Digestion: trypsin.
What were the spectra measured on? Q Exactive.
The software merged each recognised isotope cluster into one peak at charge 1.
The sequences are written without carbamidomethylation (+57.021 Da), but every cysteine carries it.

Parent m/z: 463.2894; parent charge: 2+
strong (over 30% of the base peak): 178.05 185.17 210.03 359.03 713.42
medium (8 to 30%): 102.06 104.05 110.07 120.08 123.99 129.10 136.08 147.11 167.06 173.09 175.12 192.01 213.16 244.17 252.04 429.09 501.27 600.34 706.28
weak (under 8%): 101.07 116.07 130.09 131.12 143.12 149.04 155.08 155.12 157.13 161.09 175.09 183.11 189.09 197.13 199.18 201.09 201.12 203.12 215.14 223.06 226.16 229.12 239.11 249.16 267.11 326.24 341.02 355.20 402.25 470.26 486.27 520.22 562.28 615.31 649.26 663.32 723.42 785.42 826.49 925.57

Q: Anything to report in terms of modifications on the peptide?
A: None.

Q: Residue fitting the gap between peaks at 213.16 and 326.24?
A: The gap equals 113.08 and corresponds to leucine or isoleucine (L/I), which has a residue mass of 113.08.

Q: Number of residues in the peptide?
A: The peptide has 9 residues.

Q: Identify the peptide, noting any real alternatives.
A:
  VILVGAEPK - 99%

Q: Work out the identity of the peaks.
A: immonium E at 102.06, y1-18 at 129.10, y1-17 at 130.09, y1 at 147.11, a2 at 185.17, b2 at 213.16, y2-18 at 226.16, y2 at 244.17, b3 at 326.24, y3-18 at 355.20, y5 at 501.27, y6 at 600.34, y7 at 713.42, parent at 925.57

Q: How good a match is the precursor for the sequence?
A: By calculation the m/z is 463.2895, which means an error of -0.2 ppm.

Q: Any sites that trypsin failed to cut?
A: Missed cleavages: none.

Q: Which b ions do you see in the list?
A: b2 and b3.